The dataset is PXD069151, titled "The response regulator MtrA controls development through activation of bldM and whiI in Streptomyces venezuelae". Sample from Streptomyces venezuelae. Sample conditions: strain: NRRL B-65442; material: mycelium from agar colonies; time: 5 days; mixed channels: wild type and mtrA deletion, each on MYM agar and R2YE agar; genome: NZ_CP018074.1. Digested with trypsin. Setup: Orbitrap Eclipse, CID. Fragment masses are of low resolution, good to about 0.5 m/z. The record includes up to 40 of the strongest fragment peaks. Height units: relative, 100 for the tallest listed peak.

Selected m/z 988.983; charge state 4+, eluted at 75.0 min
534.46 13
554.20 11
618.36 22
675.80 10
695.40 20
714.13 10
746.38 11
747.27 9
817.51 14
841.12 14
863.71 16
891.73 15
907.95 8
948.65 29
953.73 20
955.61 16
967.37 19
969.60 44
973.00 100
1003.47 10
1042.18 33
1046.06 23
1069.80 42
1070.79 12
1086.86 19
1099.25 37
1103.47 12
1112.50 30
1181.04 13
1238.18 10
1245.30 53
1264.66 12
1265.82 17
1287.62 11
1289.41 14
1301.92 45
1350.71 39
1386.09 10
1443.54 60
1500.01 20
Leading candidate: (+304.21)-QFN(+0.98)NFRPC(+57.02)PTITDSVGGYELPADLHAQPAM(+15.99)QR isolated at M+1 - fair / (+304.21)-Q(+0.98)FNNFRPC(+57.02)PTITDSVGGYELPADLHAQPAM(+15.99)QR isolated at M+1 - speculative / (+304.21)-QFNN(+0.98)FRPC(+57.02)PTITDSVGGYELPADLHAQPAM(+15.99)QR isolated at M+1 - speculative
Observed mass: 3951.903 Da (M+1 peak)
Peak assignments, taking the likeliest candidate: 534.46 y9^2+ | 618.36 y5 | 675.80 y12^2+ | 695.40 b3 | 746.38 y6 | 817.51 y7 | 841.12 b11^2+ | 891.73 b12^2+ | 1042.18 b15^2+ | 1046.06 b25^3+ | 1069.80 b26^3+ | 1086.86 y29^3+ | 1099.25 b17^2+ | 1112.50 b6 or b27^3+ | 1181.04 b18^2+ | 1245.30 b19^2+ | 1301.92 b20^2+ | 1350.71 y12 | 1386.09 b22^2+ | 1443.54 b23^2+ | 1500.01 b24^2+